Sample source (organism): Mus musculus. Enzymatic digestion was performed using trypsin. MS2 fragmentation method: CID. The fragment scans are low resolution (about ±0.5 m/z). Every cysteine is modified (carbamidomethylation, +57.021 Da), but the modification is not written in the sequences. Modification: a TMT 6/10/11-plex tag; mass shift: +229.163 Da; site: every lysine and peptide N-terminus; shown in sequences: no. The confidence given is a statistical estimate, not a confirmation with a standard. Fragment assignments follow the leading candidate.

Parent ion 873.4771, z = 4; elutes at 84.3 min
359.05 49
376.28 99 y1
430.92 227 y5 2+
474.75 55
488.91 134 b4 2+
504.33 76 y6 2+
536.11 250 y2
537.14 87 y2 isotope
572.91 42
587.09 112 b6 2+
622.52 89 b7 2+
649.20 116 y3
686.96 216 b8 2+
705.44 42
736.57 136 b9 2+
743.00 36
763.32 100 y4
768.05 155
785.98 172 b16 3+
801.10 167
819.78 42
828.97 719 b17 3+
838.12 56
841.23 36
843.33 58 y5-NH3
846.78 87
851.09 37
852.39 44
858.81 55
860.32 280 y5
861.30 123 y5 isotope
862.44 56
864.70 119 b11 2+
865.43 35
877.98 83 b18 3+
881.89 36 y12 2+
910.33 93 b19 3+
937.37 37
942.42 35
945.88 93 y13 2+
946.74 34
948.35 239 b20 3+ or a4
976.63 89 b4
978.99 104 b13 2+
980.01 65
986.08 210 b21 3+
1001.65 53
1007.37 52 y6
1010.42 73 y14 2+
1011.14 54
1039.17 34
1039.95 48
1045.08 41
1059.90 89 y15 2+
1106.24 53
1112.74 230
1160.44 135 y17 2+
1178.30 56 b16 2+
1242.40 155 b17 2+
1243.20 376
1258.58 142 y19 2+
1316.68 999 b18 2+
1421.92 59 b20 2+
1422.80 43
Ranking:
- EKPYPVAEVEQLDRLEEFPNICK (confidence 99%)
Modified residues: only the fixed ones | Molecular formula: C149[13C]12H255N34[15N]3O46S | Theoretical neutral mass: 3489.8786 Da | Explained intensity: 74% | Source protein: Lon protease homolog 2, peroxisomal (Lonp2, Q9DBN5) | Location: 116-138 | Precursor neutral mass: 3489.879 Da